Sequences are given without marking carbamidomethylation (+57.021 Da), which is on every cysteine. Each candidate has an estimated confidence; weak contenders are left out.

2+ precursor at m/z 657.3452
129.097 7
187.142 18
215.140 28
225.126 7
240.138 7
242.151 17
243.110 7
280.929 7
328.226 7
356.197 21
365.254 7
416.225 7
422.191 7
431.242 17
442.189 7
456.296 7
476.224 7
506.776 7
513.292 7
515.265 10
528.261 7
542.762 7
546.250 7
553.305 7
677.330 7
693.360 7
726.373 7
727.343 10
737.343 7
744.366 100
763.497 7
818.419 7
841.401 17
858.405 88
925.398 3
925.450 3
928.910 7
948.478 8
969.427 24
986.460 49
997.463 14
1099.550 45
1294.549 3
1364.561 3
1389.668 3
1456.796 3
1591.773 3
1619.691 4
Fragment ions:
y3 +QQR: 431.242
y6 +PTD: 744.366
y7 +N: 858.405
y8 +Q: 986.460
y9 +I: 1099.550
b2 +TI: 215.140
b3 +I: 328.226
y4-H2O: 528.261
y6-NH3: 727.343
y8-NH3: 969.427
b5-NH3: 553.305
a2: 187.142
internal IQ: 242.151
internal QN: 243.110
internal IQN: 356.197
Possible sequences:
#1 TIIQNPTDQQR	very high, 99%
Elemental formula: C54H92N18O20; Theoretical neutral mass: 1312.6735 Da; Precursor mass error: +1.8 ppm; Explained intensity: 67%; Neutral mass: 1312.676 Da

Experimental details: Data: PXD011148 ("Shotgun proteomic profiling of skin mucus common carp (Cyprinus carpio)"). The analysed material came from Cyprinus carpio. Experimental condition: material: skin mucus; treatment: Ichthyophthirius multifiliis exposure by cohabitation; time: 9 days post-exposure; group: exposed 9 days. Enzyme: trypsin. These spectra were measured on TripleTOF 5600.